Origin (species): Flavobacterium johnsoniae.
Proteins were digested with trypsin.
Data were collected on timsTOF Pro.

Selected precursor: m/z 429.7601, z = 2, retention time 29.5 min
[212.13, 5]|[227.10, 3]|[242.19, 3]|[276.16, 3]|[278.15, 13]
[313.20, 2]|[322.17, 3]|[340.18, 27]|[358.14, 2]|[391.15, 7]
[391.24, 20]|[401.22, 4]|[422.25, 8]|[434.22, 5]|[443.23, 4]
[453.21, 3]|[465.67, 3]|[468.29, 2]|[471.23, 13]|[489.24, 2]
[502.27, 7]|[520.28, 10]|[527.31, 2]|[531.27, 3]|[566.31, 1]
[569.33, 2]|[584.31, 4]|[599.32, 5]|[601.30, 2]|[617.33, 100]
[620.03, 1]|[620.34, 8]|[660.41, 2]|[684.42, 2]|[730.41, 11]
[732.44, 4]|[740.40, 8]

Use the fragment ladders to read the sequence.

With m/z 429.7601 and charge 2+, the precursor has a neutral mass of 857.506 Da.

Reading the y ions from the C-terminus, with water plus a proton (19.018) as the start:
y2 278.15: +259.13 = a gap that could be K + M
y3 391.24: +113.09 = L/I
y4 520.28: +129.04 = E
y5 617.33: +97.05 = P
y6 730.41: +113.08 = L/I
The gap from the last y ion to the whole peptide (MH+) is 128.10, which corresponds to K

Beginning at a proton (1.007), read the b ions from the N-terminus:
b2 242.19: +241.18 = a gap that could be K + L/I
b4 468.29: +226.10 = a gap that could be E + P
Delta (MH+ - H2O - last b): 372.21 = residues not identified by this step

That gives KLPEL[gap 259.13]; these steps do not settle the rest. L is written for L/I.

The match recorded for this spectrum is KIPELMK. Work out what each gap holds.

259.13 = MK (calculated 259.135)
Calculated mass 857.504 Da; observed 857.506 Da.

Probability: 99%
Explained peaks:
227.10	int PE
242.19	b(2)
278.15	y(2)
322.17	int IPE-H2O
340.18	int IPE
391.24	y(3)
468.29	b(4)
471.23	int PELM
502.27	y(4)-H2O
520.28	y(4)
599.32	y(5)-H2O
617.33	y(5)
730.41	y(6)